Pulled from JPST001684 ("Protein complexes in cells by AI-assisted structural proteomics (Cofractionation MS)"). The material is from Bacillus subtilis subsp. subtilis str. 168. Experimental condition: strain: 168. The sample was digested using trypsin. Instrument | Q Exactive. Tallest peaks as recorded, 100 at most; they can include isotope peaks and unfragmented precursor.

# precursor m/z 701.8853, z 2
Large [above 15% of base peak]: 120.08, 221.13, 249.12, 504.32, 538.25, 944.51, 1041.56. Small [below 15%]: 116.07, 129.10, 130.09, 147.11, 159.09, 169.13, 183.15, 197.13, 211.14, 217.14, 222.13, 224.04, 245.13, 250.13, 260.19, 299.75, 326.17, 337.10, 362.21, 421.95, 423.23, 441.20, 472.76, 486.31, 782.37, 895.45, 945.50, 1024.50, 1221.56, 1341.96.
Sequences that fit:
* TFLPPLDDPFLK - 99%
Mods: none
Formula: C69H103N13O18
Monoisotopic mass: 1401.7544 Da
Matched intensity: 88%
Cleavages seen: 6 of 11
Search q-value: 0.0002
Taxon: Bacillus subtilis
Stretches of unproven order: T1-F2, P5-D8, P9-F10
Peak annotations:
imm F 120.08
y1-H2O 129.10
y1-NH3 130.09
y1 147.11
int LP-CO 183.15
int LP 211.14
int PF-CO 217.14
a2 221.13
a2 iso1 222.13
int PF 245.13
b2 249.12
b2 iso1 250.13
y2 260.19
int PLD 326.17
b3 362.21
int PPLD 423.23
int PLDD 441.20
y8++ 472.76
y4 504.32
int PPLDD 538.25
y8 944.51
y9 1041.56